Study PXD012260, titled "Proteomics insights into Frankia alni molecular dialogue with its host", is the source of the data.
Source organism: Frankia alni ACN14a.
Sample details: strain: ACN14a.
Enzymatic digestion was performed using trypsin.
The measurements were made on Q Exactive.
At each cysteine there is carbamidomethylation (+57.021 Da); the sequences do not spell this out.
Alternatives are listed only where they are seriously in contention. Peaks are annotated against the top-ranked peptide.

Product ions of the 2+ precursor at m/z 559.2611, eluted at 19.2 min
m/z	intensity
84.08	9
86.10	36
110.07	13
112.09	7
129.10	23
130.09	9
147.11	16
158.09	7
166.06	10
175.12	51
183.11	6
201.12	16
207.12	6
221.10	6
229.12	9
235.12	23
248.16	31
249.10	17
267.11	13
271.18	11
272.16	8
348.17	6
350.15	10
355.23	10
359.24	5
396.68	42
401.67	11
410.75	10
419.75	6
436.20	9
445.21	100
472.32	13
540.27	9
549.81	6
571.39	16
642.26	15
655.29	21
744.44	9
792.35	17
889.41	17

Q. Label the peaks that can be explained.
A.
ion	m/z
y1+ +K	147.11
y2+ +T	248.16
y4+ +YE	540.27
y5+ +D	655.29
y6+ +H	792.35
y6++	396.68
y7+ +P	889.41
y7++	445.21
b2+ +ID	229.12
y1-H2O+	129.10
y1-NH3+	130.09
y7-H2O++	436.20
a2+	201.12
PH-CO internal	207.12
PH internal	235.12
DPH internal	350.15
PHDYE internal	642.26
imm K-NH3	84.08
imm L/I	86.10
imm H	110.07

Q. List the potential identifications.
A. IDPHDYETK (prob. 99%)

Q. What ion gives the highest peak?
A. The peak at m/z 445.21 is y7++: the last 7 residues (PHDYETK), charge 2+.

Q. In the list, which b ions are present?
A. b2.

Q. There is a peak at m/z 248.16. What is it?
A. What appears at m/z 248.16 is y2+, namely the last 2 residues (TK), charge 1+.